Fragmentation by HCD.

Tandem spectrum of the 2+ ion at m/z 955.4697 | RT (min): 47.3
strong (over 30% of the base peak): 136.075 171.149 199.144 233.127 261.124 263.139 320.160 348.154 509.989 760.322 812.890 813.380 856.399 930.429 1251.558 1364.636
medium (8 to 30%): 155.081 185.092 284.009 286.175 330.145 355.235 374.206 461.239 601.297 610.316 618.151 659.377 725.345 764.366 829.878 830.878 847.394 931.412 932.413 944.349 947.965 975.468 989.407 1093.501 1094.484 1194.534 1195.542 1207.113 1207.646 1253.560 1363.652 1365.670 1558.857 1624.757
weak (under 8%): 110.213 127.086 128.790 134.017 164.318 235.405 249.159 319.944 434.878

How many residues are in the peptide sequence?
It contains 18 residues.

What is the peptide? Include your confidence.
VVSPYLGTYGLHSSEGPF, probability 99%

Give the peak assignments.
- 127.086: GP-CO internal
- 136.075: Y immonium
- 155.081: GP internal
- 171.149: a2
- 185.092: SP internal
- 199.144: b2
- 233.127: PY-CO internal
- 261.124: PY internal
- 263.139: y2
- 286.175: b3
- 320.160: y3
- 330.145: SPY-H2O internal
- 348.154: SPY internal
- 374.206: PYL internal
- 461.239: SPYL internal
- 659.377: b6
- 760.322: y7
- 764.366: y14++
- 812.890: y15++
- 847.394: y16-H2O++
- 856.399: y16++
- 930.429: y9
- 1093.501: y10
- 1194.534: y11
- 1195.542: y11 M+1
- 1251.558: y12
- 1364.636: y13
- 1624.757: y15

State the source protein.
Proline-rich protein 5 (PRR5, P85299), residues 207 to 224.

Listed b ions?
b2, b3 and b6.

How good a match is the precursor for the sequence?
The mass error is -0.5 ppm, as the calculated m/z is 955.4702.